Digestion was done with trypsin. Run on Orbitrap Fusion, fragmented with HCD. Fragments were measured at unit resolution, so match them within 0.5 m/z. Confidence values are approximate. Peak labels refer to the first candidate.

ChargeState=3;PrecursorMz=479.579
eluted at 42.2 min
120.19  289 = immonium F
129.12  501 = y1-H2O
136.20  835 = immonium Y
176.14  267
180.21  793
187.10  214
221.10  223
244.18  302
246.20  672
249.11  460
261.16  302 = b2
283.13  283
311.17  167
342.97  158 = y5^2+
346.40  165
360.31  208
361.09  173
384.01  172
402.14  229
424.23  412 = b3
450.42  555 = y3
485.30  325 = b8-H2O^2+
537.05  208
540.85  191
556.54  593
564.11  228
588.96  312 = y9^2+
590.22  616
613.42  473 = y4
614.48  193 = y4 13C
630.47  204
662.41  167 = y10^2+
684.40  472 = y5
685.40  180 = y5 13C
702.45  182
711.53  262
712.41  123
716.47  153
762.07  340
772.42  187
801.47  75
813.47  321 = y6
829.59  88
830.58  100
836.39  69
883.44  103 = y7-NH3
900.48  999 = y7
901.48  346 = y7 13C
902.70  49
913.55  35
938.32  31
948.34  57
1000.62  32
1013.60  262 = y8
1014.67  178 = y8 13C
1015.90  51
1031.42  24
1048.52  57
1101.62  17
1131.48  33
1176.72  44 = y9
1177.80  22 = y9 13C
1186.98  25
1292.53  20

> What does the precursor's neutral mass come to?
From (m/z − 1.00728) × 3 we get 1435.715 Da.

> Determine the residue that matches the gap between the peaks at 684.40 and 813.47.
Gap: 129.07 | Match: glutamate (E) | Residue mass: 129.04

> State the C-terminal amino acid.
Lysine [K].

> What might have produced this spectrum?
1) IM(+15.99)YLSEAYFRK, 99%

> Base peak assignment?
That peak, m/z 900.48, is y7: the last 7 residues (SEAYFRK), charge 1+.

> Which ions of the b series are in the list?
b2 and b3.

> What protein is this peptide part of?
Sulfide:quinone oxidoreductase, mitochondrial (SQOR, Q9Y6N5), residues 208 to 218.

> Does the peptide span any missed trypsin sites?
The missed-cleavage count is 1, with no cut after R10.